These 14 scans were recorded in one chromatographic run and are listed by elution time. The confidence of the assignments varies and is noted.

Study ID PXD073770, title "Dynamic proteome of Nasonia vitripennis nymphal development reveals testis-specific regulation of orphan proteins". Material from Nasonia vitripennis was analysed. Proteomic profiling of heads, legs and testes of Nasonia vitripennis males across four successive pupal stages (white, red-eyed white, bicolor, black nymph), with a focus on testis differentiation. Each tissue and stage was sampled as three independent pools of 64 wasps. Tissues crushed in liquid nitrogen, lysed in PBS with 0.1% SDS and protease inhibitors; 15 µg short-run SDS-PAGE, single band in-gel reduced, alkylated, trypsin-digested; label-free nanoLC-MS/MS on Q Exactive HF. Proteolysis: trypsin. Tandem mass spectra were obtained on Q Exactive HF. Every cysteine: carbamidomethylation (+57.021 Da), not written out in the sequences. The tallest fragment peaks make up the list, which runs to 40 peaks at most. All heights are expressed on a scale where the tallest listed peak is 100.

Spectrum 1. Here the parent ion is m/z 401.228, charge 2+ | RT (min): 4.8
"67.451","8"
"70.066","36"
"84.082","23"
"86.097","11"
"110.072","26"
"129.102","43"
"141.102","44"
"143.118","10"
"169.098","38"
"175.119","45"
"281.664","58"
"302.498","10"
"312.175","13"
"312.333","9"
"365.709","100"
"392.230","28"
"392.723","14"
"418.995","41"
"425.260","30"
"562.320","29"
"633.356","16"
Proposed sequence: APAHLHR, 99%
Formula: C35H56N14O8
Explained intensity: 71%
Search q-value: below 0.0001
Observed mass: 800.441 Da
Stretches of unproven order: none
Ions assigned: 175.119 [y1] | 312.175 [y2] | 425.260 [y3] | 562.320 [y4] | 281.664 [y4++] | 633.356 [y5] | 365.709 [y6++] | 169.098 [b2] | 141.102 [a2] | 70.066 [immonium P] | 86.097 [immonium L/I] | 110.072 [immonium H]

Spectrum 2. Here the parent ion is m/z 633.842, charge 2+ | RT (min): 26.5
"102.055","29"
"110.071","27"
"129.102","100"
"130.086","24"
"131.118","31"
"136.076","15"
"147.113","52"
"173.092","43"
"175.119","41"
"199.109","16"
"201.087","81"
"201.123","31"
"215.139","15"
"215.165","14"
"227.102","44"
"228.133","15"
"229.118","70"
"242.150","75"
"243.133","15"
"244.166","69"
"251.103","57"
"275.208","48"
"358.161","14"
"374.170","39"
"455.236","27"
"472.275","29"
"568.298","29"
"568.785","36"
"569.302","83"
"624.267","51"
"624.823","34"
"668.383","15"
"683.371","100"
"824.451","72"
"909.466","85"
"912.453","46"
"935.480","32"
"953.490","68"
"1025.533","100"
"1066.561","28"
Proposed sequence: IQIDEHDLKR, 90%
Formula: C54H91N17O18
Explained intensity: 23%
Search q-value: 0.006
Observed mass: 1265.669 Da
Stretches of unproven order: I1-Q2, D4-E5, H6-K9
Ions assigned: 175.119 [y1] | 668.383 [y5] | 912.453 [y7] | 1025.533 [y8] | 242.150 [b2] | 568.298 [y9-H2O++] | 568.785 [y9-NH3++] | 358.161 [int IDE] | 102.055 [immonium E] | 110.071 [immonium H]

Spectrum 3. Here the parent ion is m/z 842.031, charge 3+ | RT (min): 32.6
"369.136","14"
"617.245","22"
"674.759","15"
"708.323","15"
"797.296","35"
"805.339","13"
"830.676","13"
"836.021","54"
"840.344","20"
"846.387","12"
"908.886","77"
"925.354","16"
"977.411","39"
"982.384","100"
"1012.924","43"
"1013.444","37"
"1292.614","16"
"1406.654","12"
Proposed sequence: EAADIAHHALFDNHGQSCCAGSR, 90%
Formula: C102H154N36O36S2
Explained intensity: 82%
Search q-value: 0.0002
Source protein: Aldehyde dehydrogenase domain-containing protein (A0A7M7QWC3)
Protein's organism: Nasonia vitripennis
Observed mass: 2523.071 Da
Stretches of unproven order: E1-I5, A9-F11, N13-H14, S17-R23
Ions assigned: 797.296 [y7] | 925.354 [y8] | 982.384 [y9] | 617.245 [y11++] | 674.759 [y12++] | 840.344 [y15++] | 908.886 [y16++] | 977.411 [y17++] | 1012.924 [y18++] | 708.323 [b7] | 369.136 [b4-H2O] | 836.021 [parent-H2O+++]

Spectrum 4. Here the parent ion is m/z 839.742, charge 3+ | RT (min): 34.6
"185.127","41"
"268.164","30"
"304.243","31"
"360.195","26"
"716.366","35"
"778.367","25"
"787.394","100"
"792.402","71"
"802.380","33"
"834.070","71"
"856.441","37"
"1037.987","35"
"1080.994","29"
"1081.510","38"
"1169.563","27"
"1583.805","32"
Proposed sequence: LATASDCSKPVAFSGTHANIENAR, 90%
Formula: C105H169N33O37S
Explained intensity: 79%
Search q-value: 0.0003
Source protein: C1q-like venom protein (100115426, B8Y9E1)
Protein's organism: Nasonia vitripennis
Observed mass: 2516.204 Da
Stretches of unproven order: L1-A2, T3-A4, S5-S8, P10-F13, S14-H17, N19-E21, N22-R24
Ions assigned: 360.195 [y3] | 716.366 [y6] | 787.394 [y7] | 1169.563 [y11] | 1583.805 [y15] | 792.402 [y15++] | 856.441 [y16++] | 1080.994 [y20++] | 778.367 [y22+++] | 185.127 [b2] | 268.164 [b3-H2O] | 834.070 [parent-NH3+++]

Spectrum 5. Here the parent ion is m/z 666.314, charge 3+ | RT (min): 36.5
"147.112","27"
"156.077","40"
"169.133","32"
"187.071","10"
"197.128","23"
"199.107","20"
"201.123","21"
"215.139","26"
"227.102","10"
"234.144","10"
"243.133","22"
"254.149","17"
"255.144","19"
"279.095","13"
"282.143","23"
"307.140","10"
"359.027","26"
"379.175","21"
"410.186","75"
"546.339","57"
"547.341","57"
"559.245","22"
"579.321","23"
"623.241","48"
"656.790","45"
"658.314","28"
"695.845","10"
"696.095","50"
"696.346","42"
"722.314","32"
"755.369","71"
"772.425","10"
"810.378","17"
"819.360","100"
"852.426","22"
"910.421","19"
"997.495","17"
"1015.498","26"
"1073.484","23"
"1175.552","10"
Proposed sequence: LSENGKELGSYPVEDGM[+15.9949]R, 90%
Formula: C83H133N23O32S
Explained intensity: 39%
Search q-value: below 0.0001
Source protein: CAP-Gly domain-containing protein (100115947, A0A7M7GDJ0)
Protein's organism: Nasonia vitripennis
Observed mass: 1995.920 Da
Stretches of unproven order: L1-S2, E3-S10, E14-D15, G16-R18
Ions assigned: 379.175 [y3] | 623.241 [y5] | 722.314 [y6] | 819.360 [y7] | 410.186 [y7++] | 201.123 [b2] | 1015.498 [b10] | 559.245 [y5-CH4SO] | 658.314 [y6-CH4SO] | 755.369 [y7-CH4SO] | 997.495 [b10-H2O]

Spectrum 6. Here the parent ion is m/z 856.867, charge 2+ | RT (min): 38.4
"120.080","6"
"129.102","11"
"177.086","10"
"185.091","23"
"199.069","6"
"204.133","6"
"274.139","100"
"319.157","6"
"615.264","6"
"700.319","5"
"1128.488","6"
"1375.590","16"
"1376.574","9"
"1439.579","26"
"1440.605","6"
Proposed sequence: GHSGITM[+15.9949]EM[+15.9949]SFTQPSA, 60%; another sequence or form, 40%
Observed mass: 1711.719 Da
Ions assigned: 177.086 [y2] | 274.139 [y3] | 700.319 [b7] | 1439.579 [b13] | 1375.590 [b13-CH4SO] | 185.091 [int PS] | 120.080 [immonium F]

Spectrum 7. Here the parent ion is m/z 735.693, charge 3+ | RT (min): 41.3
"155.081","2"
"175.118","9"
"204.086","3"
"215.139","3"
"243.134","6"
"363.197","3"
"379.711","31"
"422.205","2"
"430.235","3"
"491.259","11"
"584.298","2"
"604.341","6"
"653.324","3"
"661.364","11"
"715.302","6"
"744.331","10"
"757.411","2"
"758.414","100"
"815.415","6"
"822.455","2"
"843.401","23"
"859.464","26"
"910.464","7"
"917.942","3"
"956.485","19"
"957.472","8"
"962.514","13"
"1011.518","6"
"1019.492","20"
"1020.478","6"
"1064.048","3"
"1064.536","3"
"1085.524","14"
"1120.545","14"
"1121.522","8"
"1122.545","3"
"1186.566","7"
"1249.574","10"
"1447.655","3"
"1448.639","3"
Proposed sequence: KPETQCVLETCTPGIQTSR, 99%
Formula: C90H153N27O33S2
Explained intensity: 81%
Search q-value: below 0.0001
Source protein: Uncharacterized protein (A0A7M7R498)
Protein's organism: Nasonia vitripennis
Observed mass: 2204.057 Da
Stretches of unproven order: K1-Q5, T17-S18
Ions assigned: 175.118 [y1] | 363.197 [y3] | 491.259 [y4] | 604.341 [y5] | 661.364 [y6] | 758.414 [y7] | 379.711 [y7++] | 859.464 [y8] | 430.235 [y8++] | 1019.492 [y9] | 1120.545 [y10] | 1249.574 [y11] | 584.298 [b5] | 744.331 [b6] | 843.401 [b7] | 422.205 [b7++] | 956.485 [b8] | 1085.524 [b9] | 1186.566 [b10] | 1447.655 [b12] | 155.081 [int PG] | 215.139 [int LE-CO] | 243.134 [int LE] | 715.302 [int PETQCV]

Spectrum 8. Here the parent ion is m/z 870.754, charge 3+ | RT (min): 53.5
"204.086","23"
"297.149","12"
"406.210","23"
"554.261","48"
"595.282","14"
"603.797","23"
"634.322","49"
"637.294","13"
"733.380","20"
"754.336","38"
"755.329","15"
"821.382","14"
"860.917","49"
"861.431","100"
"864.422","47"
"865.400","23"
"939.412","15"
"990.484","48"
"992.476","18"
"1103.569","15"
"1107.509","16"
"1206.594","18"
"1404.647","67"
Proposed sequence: GKENHAQVQDVGEDLEQVEVMQK, 90%
Formula: C108H176N32O41S
Explained intensity: 86%
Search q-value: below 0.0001
Observed mass: 2609.240 Da
Stretches of unproven order: G1-A6, Q7-V8, G12-D14, E19-V20, M21-K23
Ions assigned: 406.210 [y3] | 634.322 [y5] | 733.380 [y6] | 861.431 [y7] | 990.484 [y8] | 1103.569 [y9] | 1404.647 [y12] | 637.294 [b6] | 864.422 [b8] | 992.476 [b9] | 1107.509 [b10] | 554.261 [b10++] | 1206.594 [b11] | 603.797 [b11++] | 754.336 [b14++] | 939.412 [b17++] | 865.400 [y15-NH3++] | 297.149 [b3-H2O] | 595.282 [b11-NH3++]

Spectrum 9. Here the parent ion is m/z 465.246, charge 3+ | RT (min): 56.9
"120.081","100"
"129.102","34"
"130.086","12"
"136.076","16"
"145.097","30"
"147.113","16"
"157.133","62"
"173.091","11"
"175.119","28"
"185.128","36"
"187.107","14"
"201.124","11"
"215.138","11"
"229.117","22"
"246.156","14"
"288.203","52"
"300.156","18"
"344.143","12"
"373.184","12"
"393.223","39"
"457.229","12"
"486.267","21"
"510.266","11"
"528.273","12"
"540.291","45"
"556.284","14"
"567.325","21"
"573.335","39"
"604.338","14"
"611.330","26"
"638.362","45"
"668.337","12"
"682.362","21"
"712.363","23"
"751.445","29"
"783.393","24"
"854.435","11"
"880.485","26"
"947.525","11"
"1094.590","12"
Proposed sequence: TDRIPEAAFFAR, 99%
Formula: C63H96N18O18
Explained intensity: 37%
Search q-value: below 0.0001
Observed mass: 1392.716 Da
Stretches of unproven order: T1-R3, P5-E6
Ions assigned: 175.119 [y1] | 246.156 [y2] | 393.223 [y3] | 540.291 [y4] | 611.330 [y5] | 682.362 [y6] | 373.184 [b3] | 486.267 [b4] | 712.363 [b6] | 783.393 [b7] | 854.435 [b8] | 120.081 [immonium F]

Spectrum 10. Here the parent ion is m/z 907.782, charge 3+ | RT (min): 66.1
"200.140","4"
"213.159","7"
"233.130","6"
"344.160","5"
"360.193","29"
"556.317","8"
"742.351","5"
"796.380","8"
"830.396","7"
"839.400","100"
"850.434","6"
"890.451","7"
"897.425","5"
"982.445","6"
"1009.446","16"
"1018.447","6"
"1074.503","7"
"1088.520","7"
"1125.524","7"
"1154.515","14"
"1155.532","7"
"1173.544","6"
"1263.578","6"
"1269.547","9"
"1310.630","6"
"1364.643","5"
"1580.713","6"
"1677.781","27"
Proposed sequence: VLM[+15.9949]LTLQNDPPTLDTAADDKDQYK, 90%
Formula: C117H189N29O43S
Explained intensity: 77%
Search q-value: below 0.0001
Observed mass: 2720.324 Da
Stretches of unproven order: V1-L2, L4-T5, L6-D9, T12-L13, T15-A16, A17-D18, D19-K24
Ions assigned: 796.380 [y6] | 982.445 [y8] | 1154.515 [y10] | 1269.547 [y11] | 742.351 [y13++] | 1580.713 [y14] | 1677.781 [y15] | 839.400 [y15++] | 1074.503 [y19++] | 213.159 [b2] | 360.193 [b3] | 1364.643 [y12-H2O] | 830.396 [y15-H2O++] | 1009.446 [y18-NH3++] | 556.317 [b5-H2O]

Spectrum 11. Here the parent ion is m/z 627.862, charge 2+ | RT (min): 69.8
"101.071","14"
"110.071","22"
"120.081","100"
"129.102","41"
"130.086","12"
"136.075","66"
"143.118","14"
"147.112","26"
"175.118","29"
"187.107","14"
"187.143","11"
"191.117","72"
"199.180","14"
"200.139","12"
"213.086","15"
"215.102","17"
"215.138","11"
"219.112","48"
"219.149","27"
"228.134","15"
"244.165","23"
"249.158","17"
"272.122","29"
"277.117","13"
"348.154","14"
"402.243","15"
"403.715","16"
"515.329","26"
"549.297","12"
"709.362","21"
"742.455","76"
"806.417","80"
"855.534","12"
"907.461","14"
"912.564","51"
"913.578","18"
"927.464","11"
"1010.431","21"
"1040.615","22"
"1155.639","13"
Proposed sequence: VDGAGINIINLR, 99%
Formula: C54H95N17O17
Explained intensity: 28%
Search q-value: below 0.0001
Source protein: Small ribosomal subunit protein uS2 (100116902, A0A7M7H7K0)
Protein's organism: Nasonia vitripennis
Observed mass: 1253.709 Da
Stretches of unproven order: N7-I8, N10-L11
Ions assigned: 175.118 [y1] | 402.243 [y3] | 515.329 [y4] | 742.455 [y6] | 855.534 [y7] | 912.564 [y8] | 1040.615 [y10] | 1155.639 [y11] | 215.102 [b2] | 272.122 [b3] | 187.107 [a2]

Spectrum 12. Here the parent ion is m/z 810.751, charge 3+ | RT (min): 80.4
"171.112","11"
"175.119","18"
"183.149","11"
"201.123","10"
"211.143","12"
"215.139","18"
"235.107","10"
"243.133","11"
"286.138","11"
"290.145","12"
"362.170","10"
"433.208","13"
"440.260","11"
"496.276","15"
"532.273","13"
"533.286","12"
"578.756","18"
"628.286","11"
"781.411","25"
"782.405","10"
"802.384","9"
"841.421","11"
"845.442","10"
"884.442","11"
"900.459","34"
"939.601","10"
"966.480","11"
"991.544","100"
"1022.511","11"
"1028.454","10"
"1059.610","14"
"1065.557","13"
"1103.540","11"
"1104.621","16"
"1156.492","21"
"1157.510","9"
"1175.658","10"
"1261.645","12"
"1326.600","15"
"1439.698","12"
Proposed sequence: SSNPDHIGGYQVALPIFTGIESK, 90%
Formula: C109H168N28O35
Explained intensity: 53%
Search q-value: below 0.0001
Observed mass: 2429.231 Da
Stretches of unproven order: S1-Y10, P15-I16, F17-T18, G19-K23
Ions assigned: 533.286 [y5] | 781.411 [y7] | 991.544 [y9] | 496.276 [y9++] | 1104.621 [y10] | 1175.658 [y11] | 1028.454 [b10] | 1156.492 [b11] | 578.756 [b11++] | 628.286 [b12++] | 1326.600 [b13] | 1439.698 [b14] | 171.112 [int IG] | 183.149 [int LP-CO] | 211.143 [int LP] | 215.139 [int IE-CO] | 243.133 [int IE]

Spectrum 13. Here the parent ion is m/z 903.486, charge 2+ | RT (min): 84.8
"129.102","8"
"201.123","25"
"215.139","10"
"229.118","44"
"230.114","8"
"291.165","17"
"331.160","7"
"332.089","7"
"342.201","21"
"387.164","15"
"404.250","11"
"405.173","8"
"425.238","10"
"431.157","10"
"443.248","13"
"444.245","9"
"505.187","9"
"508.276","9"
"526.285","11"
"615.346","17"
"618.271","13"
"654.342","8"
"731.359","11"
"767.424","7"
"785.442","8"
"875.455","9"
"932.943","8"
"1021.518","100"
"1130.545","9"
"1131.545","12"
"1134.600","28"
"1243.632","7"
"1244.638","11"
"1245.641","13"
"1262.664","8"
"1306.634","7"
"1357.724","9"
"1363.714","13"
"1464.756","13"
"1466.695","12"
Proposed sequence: DLLTTQLPYEDIISGK, 90%
Formula: C81H132N18O28
Explained intensity: 72%
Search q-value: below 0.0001
Source protein: Dipeptidase (100113490, A0A7M7QBC7)
Protein's organism: Nasonia vitripennis
Observed mass: 1804.957 Da
Stretches of unproven order: D1-L2, P8-I12, S14-K16
Ions assigned: 291.165 [y3] | 404.250 [y4] | 1021.518 [y9] | 1134.600 [y10] | 1262.664 [y11] | 1363.714 [y12] | 1464.756 [y13] | 229.118 [b2] | 342.201 [b3] | 443.248 [b4] | 785.442 [b7] | 129.102 [y1-H2O] | 1244.638 [y11-H2O] | 1245.641 [y11-NH3] | 425.238 [b4-H2O] | 526.285 [b5-H2O] | 654.342 [b6-H2O] | 767.424 [b7-H2O] | 201.123 [a2] | 215.139 [int LT] | 230.114 [int TQ] | 331.160 [int TTQ] | 444.245 [int LTTQ] | 731.359 [int PYEDII]

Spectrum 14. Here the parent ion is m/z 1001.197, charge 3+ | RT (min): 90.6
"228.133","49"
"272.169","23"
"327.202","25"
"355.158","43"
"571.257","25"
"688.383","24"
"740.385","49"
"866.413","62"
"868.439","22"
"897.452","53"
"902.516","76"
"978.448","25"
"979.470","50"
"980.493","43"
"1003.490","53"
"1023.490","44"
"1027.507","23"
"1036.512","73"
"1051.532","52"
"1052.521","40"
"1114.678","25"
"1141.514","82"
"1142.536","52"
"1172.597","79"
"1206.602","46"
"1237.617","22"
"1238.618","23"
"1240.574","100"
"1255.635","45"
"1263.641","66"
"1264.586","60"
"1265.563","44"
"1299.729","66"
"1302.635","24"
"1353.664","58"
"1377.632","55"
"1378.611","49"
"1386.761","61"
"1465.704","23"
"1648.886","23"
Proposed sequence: YVPHDDITEAVINFSGQIVTIADEIIK at M+1, 90%
Formula: C136H214N32O44
Explained intensity: 29%
Observed mass: 3000.569 Da (M+1 peak)
Stretches of unproven order: Y1-A10, N13-F14, G16-Q17, I18-V19, T20-I21, A22-K27
Ions assigned: 688.383 [y6] | 902.516 [y8] | 1114.678 [y10] | 1299.729 [y12] | 1386.761 [y13] | 1141.514 [b10] | 571.257 [b10++] | 1240.574 [b11] | 1353.664 [b12] | 327.202 [int VIN]